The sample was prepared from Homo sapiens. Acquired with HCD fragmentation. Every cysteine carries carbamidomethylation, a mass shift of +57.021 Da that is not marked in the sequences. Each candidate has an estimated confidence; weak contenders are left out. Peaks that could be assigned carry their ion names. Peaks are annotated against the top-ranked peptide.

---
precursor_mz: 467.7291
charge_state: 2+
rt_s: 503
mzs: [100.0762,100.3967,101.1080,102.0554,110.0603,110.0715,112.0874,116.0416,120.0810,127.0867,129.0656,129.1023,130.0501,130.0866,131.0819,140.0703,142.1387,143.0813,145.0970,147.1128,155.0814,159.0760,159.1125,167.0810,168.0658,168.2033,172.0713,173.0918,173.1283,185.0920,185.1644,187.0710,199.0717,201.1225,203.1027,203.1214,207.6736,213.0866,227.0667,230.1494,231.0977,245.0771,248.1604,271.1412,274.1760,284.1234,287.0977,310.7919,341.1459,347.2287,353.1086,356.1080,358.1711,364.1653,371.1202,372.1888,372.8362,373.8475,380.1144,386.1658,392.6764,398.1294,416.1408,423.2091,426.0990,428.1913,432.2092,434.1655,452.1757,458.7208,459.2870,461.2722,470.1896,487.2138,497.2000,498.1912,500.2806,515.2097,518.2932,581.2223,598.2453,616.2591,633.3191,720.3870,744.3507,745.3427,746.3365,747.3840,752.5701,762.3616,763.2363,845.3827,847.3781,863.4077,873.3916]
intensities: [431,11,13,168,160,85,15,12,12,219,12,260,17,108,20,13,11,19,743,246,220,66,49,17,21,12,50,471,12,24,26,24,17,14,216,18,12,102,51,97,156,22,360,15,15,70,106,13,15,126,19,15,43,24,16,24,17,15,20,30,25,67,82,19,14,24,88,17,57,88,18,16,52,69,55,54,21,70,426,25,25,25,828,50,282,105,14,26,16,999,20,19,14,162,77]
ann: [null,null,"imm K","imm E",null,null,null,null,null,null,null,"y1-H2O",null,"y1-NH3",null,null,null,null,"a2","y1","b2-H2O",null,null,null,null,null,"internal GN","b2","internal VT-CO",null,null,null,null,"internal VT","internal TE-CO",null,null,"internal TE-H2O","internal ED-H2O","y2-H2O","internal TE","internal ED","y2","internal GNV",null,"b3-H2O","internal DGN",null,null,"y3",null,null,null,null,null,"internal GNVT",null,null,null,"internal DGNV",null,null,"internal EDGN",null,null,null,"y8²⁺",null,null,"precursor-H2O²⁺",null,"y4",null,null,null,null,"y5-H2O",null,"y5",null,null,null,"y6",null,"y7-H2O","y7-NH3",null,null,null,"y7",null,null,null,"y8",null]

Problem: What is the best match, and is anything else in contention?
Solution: ATEDGNVTK
ID confidence: 99%

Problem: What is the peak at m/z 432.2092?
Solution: m/z 432.2092 is y8²⁺: the last 8 residues (TEDGNVTK), charge 2+.